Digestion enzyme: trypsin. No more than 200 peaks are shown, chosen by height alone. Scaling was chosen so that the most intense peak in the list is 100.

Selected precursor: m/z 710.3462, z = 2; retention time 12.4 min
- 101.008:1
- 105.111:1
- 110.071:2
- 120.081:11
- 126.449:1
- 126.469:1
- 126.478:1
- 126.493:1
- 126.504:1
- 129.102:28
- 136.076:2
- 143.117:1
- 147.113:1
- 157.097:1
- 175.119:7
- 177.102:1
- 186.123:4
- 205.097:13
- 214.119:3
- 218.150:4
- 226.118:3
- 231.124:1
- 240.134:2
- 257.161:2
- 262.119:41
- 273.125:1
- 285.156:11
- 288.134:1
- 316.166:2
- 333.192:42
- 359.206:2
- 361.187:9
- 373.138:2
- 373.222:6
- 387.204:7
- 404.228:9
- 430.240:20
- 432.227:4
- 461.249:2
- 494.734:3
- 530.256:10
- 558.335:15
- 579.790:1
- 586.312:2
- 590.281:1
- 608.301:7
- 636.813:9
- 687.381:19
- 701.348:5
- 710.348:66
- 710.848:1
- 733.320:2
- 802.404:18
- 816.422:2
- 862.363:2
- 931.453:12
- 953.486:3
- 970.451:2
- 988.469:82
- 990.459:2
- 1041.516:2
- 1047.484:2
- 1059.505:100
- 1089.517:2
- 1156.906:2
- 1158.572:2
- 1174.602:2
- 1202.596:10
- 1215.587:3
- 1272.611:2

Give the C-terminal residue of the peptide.
R = arginine.

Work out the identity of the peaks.
175.119 (y1), 373.222 (y3), 430.240 (y4), 558.335 (y5), 687.381 (y6), 802.404 (y7), 931.453 (y8), 988.469 (y9), 494.734 (y9++), 1059.505 (y10), 530.256 (y10++), 1158.572 (y11), 579.790 (y11++), 1215.587 (y12), 608.301 (y12++), 1272.611 (y13), 636.813 (y13++), 205.097 (b2), 262.119 (b3), 361.187 (b4), 432.227 (b5), 733.320 (b8), 862.363 (b9), 990.459 (b10), 1047.484 (b11), 970.451 (y9-H2O), 177.102 (a2), 333.192 (a4), 404.228 (a5), 701.348 (parent-H2O++), 710.348 (parent++), 129.102 (internal GV-CO), 157.097 (internal GV), 186.123 (internal KG), 214.119 (internal GGV), 285.156 (internal GGVA), 373.138 (internal AGED), 120.081 (F immonium), 710.848 (parent++ isotope)

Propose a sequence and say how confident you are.
FGGVAGEDEKGPTR - confident, 99%

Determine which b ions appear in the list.
b2, b3, b4, b5, b8, b9, b10 and b11.

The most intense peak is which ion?
At m/z 1059.505: y10, corresponding to the last 10 residues (AGEDEKGPTR), charge 1+.

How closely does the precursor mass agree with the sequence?
-0.8 ppm, based on a calculated m/z of 710.3468.

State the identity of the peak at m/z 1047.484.
The identity of the m/z 1047.484 peak is b11: the first 11 residues (FGGVAGEDEKG), charge 1+.